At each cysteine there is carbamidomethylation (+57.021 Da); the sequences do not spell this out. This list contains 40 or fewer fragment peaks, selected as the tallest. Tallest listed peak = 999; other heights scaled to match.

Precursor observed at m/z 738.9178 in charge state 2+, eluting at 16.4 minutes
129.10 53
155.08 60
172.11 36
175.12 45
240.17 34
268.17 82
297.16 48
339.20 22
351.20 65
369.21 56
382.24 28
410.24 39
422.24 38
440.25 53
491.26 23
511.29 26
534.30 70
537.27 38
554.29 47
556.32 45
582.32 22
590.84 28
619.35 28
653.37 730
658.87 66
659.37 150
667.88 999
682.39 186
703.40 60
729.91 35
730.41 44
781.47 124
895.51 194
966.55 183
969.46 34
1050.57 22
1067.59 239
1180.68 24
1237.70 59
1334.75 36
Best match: AAPGLTANKPPAAAAR
Reliability: 99%
Alternative assignments: none
Mass error: +0.1 ppm | Matched intensity: 88% | Bonds covered: 11 of 15 | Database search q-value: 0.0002 | Organism: Homo sapiens | Observed mass: 1475.821 Da
Peak annotations:
m/z 155.08: int. PG
m/z 175.12: y1
m/z 268.17: int. PGL
m/z 297.16: b4
m/z 339.20: int. APGL
m/z 369.21: int. PGLT
m/z 382.24: a5
m/z 410.24: b5
m/z 440.25: int. PGLTA
m/z 511.29: b6
m/z 534.30: y11++
m/z 554.29: int. PGLTAN
m/z 556.32: y6
m/z 582.32: b7
m/z 590.84: y12++
m/z 619.35: y13++
m/z 653.37: y7
m/z 658.87: y14-H2O++
m/z 659.37: y14-NH3++
m/z 667.88: y14++
m/z 703.40: y15++
m/z 729.91: parent-H2O++
m/z 730.41: parent-NH3++
m/z 781.47: y8
m/z 895.51: y9
m/z 966.55: y10
m/z 1050.57: y11-NH3
m/z 1067.59: y11
m/z 1180.68: y12
m/z 1237.70: y13
m/z 1334.75: y14

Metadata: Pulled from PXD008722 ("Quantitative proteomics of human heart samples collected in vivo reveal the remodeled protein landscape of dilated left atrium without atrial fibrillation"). The sample was taken from Homo sapiens. The sample: material: right atrium biopsy; clinical group: mitral valve regurgitation; fraction: 9. Proteolytic enzyme: trypsin. Precursors were fragmented using HCD; instrument: Q Exactive.